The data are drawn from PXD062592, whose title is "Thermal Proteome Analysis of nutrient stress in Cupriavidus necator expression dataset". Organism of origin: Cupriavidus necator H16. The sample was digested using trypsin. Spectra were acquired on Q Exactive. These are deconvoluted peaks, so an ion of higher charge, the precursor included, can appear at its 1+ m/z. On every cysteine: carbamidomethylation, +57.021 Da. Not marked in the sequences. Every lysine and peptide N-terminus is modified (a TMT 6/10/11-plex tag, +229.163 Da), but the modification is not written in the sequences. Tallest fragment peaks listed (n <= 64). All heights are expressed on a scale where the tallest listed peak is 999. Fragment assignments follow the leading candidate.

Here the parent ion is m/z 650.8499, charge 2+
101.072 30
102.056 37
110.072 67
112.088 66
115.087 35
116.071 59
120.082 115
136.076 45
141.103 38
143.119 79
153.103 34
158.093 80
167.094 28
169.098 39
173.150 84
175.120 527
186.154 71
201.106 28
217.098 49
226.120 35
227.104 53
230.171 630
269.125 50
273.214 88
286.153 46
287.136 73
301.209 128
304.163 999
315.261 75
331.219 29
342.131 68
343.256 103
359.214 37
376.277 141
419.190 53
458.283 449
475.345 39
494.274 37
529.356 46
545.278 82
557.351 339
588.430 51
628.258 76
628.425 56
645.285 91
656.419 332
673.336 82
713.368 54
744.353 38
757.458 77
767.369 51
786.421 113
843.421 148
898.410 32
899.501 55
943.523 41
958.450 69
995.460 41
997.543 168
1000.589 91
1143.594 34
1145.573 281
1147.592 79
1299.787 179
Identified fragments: 102.056 [Imm-E] | 112.088 [Imm-R-NH3] | 158.093 [y_1-NH3] | 175.120 [y_1] | 227.104 [internal PE] | 230.171 [intact tag] | 286.153 [y_2-H2O] | 287.136 [y_2-NH3] | 304.163 [y_2] | 315.261 [a_1] | 342.131 [internal PED] | 343.256 [b_1] | 419.190 [y_3] | 458.283 [b_2] | 529.356 [a_3] | 557.351 [b_3] | 628.258 [y_5-NH3] | 628.425 [a_4] | 645.285 [y_5] | 656.419 [b_4] | 744.353 [y_6] | 843.421 [y_7] | 958.450 [y_8] | 997.543 [b_7]
Best candidate: LDVVPEDER (confident)
Monoisotopic mass: 1299.6873 Da
Mass error: -1.6 ppm
Intensity explained: 63%
Bond coverage: 7 of 8
Protein: GTPase Obg (obg, Q0K6P6)
Residues: 286-294
Taxon: Cupriavidus necator
Measured neutral mass: 1299.685 Da
Stretches of unproven order: P5-E6